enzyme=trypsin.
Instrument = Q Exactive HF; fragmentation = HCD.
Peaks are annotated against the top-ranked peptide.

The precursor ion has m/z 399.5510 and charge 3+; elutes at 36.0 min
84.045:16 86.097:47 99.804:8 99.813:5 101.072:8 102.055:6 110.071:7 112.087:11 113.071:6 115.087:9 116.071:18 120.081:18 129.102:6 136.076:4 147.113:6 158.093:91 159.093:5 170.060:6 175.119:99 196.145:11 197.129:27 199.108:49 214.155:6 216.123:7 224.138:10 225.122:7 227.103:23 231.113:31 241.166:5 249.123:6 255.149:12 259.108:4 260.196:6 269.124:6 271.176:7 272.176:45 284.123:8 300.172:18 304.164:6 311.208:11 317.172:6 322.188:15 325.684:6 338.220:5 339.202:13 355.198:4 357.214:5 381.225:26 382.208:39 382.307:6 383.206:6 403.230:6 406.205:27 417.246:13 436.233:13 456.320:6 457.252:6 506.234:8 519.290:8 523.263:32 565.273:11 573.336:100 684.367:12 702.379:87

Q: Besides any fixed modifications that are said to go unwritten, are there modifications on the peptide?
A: No, nothing to report.

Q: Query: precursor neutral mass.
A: By the relation M = (m/z − 1.00728) × 3, M is 1195.631 Da.

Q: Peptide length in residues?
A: A total of 11 residues.

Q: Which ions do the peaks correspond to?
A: 175.119 y1; 406.205 y4; 519.290 y5; 322.188 b3; 436.233 b4; 565.273 b5; 158.093 y1-NH3; 84.045 immonium E-H2O; 86.097 immonium L/I; 102.055 immonium E; 110.071 immonium H; 112.087 immonium R-NH3

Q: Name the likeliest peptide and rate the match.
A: {"ALHNELLSSGR": 0.99}

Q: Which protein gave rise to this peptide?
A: Short stop, isoform H (shot, A1Z9J3), residues 5235 to 5245.

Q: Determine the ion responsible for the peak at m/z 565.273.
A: The annotation at m/z 565.273 is b5, which stands for the first 5 residues (ALHNE), charge 1+.

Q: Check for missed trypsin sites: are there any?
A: No missed sites.